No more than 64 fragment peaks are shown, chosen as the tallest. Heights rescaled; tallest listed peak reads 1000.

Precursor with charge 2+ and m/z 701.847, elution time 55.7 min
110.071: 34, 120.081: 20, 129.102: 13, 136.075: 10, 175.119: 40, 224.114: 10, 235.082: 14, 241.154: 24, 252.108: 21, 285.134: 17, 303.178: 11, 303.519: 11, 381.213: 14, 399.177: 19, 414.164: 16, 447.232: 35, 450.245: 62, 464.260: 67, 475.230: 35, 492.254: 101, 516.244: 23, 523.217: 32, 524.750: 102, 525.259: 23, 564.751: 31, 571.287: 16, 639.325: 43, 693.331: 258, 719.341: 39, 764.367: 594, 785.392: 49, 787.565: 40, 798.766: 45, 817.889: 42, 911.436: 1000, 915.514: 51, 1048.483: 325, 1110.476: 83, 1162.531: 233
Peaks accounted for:
- 110.071: immonium H
- 120.081: immonium F
- 175.119: y1
- 224.114: int NH-CO
- 241.154: b2
- 252.108: int NH
- 285.134: int HF
- 303.178: y2
- 399.177: int NHF
- 450.245: y3
- 464.260: a4
- 475.230: b4-NH3
- 492.254: b4
- 524.750: y8++
- 639.325: b5
- 693.331: y5
- 764.367: y6
- 911.436: y7
- 1162.531: y9
Top candidate: [Formyl]-LVNHFANEFQR - 85%
Modifications: formylation on the N-terminus
Chemical formula: C63H91N19O18
Explained intensity: 75%
Backbone bonds with an ion: 8 of 10
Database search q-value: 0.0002

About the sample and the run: The biological material was derived from Chlamydomonas reinhardtii. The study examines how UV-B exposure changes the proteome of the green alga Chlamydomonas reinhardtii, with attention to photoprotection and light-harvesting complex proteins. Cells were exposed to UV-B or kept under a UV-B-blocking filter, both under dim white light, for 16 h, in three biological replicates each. Sample details: material: cells, membrane-enriched pellet; treatment: control (UV-B blocked); time: 16 h; medium: High Salt Medium. Digestion protease: trypsin. These spectra were measured on Q Exactive HF.